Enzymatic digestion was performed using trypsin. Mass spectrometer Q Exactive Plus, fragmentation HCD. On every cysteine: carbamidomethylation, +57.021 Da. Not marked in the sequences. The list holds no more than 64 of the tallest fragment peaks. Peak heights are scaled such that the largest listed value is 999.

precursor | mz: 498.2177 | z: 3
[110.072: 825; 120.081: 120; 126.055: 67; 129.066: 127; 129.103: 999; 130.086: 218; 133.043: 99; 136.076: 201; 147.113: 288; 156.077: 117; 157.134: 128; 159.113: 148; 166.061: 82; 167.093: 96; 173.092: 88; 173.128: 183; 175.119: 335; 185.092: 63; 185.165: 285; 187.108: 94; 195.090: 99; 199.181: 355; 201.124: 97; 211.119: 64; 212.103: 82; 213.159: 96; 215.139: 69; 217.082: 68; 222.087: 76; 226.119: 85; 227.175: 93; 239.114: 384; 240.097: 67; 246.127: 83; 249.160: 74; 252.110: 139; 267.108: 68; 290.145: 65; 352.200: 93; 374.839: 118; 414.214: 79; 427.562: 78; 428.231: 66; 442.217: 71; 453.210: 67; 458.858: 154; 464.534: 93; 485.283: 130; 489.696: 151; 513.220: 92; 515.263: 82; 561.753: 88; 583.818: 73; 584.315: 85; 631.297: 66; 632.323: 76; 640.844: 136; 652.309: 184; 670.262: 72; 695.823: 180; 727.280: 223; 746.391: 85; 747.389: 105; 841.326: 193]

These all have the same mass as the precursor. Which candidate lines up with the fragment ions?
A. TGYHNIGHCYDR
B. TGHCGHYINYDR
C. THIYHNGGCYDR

C fits best. Matched b and y ions by option: 3 for A, 3 for B and 10 for C.

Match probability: 99%
Identified fragments:
y1	175.119
y2	290.145
y3	453.210
y5	670.262
y6	727.280
y7	841.326
y8²⁺	489.696
y11³⁺	464.534
b2	239.114
b3	352.200
b4	515.263
a2	211.119
internal HIY	414.214
H immonium	110.072
C(cam) immonium	133.043
Y immonium	136.076